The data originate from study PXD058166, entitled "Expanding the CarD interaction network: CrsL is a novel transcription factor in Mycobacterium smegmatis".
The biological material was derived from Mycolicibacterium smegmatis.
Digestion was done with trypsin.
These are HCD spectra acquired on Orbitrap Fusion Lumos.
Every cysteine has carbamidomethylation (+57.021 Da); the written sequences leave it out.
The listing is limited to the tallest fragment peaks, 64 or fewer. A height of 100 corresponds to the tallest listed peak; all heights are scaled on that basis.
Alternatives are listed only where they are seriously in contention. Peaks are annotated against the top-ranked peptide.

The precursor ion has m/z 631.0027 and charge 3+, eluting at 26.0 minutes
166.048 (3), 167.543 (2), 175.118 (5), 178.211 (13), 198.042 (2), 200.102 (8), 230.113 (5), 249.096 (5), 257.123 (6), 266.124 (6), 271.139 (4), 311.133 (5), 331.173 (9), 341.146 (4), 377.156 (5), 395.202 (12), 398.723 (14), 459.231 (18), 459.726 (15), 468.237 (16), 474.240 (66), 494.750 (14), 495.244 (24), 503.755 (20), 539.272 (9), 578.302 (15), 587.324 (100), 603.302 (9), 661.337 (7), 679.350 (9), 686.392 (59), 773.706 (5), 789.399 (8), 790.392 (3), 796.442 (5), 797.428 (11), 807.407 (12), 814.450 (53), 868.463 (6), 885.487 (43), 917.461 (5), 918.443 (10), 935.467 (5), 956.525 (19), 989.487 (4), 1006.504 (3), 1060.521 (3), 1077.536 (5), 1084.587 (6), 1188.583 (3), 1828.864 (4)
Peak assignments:
- 175.118: y1
- 474.240: y4
- 587.324: y5
- 686.392: y6
- 814.450: y7
- 885.487: y8
- 956.525: y9
- 1084.587: y10
- 266.124: b2
- 578.302: b5
- 679.350: b6
- 807.407: b7
- 935.467: b8
- 468.237: b8^2+
- 1006.504: b9
- 503.755: b9^2+
- 1077.536: b10
- 539.272: b10^2+
- 603.302: b11^2+
- 797.428: y7-NH3
- 868.463: y8-NH3
- 249.096: b2-NH3
- 377.156: b3-NH3
- 661.337: b6-H2O
- 331.173: b6-H2O^2+
- 789.399: b7-H2O
- 395.202: b7-H2O^2+
- 917.461: b8-H2O
- 918.443: b8-NH3
- 459.231: b8-H2O^2+
- 459.726: b8-NH3^2+
- 494.750: b9-H2O^2+
- 495.244: b9-NH3^2+
- 1060.521: b10-NH3
- 200.102: internal QA
- 230.113: internal TQ
- 257.123: internal QQ
- 271.139: internal QAA
Best match: QHQALTQQAAQVIGNQR
Conf.: very strong, 99%
Modifications: none | Formula: C78H131N29O26 | Calculated monoisotopic mass: 1889.9820 Da | Error: +2.3 ppm | Intensity explained: 90% | Cleavages seen: 11 of 16 | Residues whose order the peaks leave open: Q1-H2, Q3-L5, G14-Q16